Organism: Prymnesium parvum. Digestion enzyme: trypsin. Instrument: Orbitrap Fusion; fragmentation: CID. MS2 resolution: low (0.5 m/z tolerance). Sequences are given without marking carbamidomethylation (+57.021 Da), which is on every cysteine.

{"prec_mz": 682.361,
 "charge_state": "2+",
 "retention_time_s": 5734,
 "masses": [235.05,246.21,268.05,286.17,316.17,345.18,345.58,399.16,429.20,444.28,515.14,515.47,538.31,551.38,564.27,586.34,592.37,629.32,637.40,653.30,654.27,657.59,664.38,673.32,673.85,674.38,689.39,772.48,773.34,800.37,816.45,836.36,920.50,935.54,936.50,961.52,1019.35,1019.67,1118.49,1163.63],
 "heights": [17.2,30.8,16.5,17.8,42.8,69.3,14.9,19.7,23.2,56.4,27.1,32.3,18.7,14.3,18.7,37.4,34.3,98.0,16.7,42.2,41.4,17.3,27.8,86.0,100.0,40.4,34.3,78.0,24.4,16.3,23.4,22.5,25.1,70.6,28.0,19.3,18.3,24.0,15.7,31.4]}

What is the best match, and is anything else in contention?
SLDLYDAAAVVAR (confident, 99%)

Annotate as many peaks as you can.
y2+: 246.21
y3+: 345.18
y4+: 444.28
y5+: 515.47
y6+: 586.34
y7+: 657.59
y8+: 772.48
y9+: 935.54
y11+: 1163.63
b3+: 316.17
b4+: 429.20
b5+: 592.37
b9+: 920.50
b10+: 1019.67
b11+: 1118.49
b6-H2O+: 689.39
a5+: 564.27
prec-H2O++: 673.85
y8+ 13C: 773.34
y9+ 13C: 936.50

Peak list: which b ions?
b3, b4, b5, b9, b10 and b11.

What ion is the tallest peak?
The ion prec-H2O++ accounts for m/z 673.85: the whole peptide after loss of water.

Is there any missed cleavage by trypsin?
None present.

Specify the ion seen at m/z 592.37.
The identity of the m/z 592.37 peak is b5+: the first 5 residues (SLDLY), charge 1+.